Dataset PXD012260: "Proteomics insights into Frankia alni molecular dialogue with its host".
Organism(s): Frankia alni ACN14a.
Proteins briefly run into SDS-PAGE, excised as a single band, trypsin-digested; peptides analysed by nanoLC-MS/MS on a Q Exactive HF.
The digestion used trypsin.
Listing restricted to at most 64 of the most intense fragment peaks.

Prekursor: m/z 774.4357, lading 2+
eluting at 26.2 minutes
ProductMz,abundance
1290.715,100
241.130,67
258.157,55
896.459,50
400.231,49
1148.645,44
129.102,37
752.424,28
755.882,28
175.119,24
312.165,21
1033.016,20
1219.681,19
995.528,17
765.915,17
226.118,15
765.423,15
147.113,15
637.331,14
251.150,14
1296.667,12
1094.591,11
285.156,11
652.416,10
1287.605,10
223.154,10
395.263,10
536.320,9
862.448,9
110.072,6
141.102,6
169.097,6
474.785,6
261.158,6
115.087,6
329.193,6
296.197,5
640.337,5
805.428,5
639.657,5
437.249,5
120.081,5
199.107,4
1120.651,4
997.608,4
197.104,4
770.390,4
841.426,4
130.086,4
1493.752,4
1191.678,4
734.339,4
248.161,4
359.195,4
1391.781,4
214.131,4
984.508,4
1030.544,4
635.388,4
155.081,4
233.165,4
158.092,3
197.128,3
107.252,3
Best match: TRPVVVPGAAAEAPGR - firm
Elemental formula: C67H114N22O20
Calculated mass: 1546.8580 Da
Precursor error: -0.7 ppm
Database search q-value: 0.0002
Species: Frankia alni
Peak annotations: 141.102: int(AP-CO) | 155.081: int(PG) | 158.092: y1-NH3 | 169.097: int(AP) | 175.119: y1 | 197.128: int(PV) | 214.131: y2-H2O | 226.118: int(PGA) | 241.130: b2-NH3 | 258.157: b2 | 296.197: int(PVV) | 312.165: y3-NH3 | 329.193: y3 | 395.263: int(PVVV) | 400.231: y4 | 437.249: b4-NH3 | 474.785: b10++ | 536.320: b5-NH3 | 635.388: b6-NH3 | 652.416: b6 | 896.459: y10 | 995.528: y11 | 1094.591: y12 | 1120.651: a12 | 1148.645: b12 | 1191.678: a13 | 1219.681: b13 | 1290.715: y14